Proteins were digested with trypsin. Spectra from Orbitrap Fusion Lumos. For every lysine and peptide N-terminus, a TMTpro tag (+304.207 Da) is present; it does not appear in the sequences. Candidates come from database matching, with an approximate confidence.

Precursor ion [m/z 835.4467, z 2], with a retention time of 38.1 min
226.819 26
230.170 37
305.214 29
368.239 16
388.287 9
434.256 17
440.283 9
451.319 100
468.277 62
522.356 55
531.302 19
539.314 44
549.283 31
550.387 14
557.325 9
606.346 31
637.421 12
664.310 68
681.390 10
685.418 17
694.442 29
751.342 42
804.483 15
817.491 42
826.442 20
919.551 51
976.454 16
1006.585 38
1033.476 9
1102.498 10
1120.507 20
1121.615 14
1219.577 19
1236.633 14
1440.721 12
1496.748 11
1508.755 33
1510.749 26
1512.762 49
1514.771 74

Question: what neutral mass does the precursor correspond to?
Taking the proton mass 1.00728 off the m/z and then multiplying by 2 gives 1668.879 Da.

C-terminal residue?
K = lysine.

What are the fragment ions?
305.214 is intact tag, 434.256 is b1, 451.319 is y1, 549.283 is b2, 550.387 is y2, 637.421 is y3, 664.310 is b3, 694.442 is y4, 751.342 is b4, 804.483 is y5-H2O, 826.442 is precursor-H2O(2+), 919.551 is y6, 976.454 is b6, 1006.585 is y7, 1033.476 is b7, 1102.498 is b8-H2O, 1120.507 is b8, 1121.615 is y8, 1219.577 is b9, 1236.633 is y9

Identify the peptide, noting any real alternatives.
EDDSPQGSVK
Confidence in the match: very strong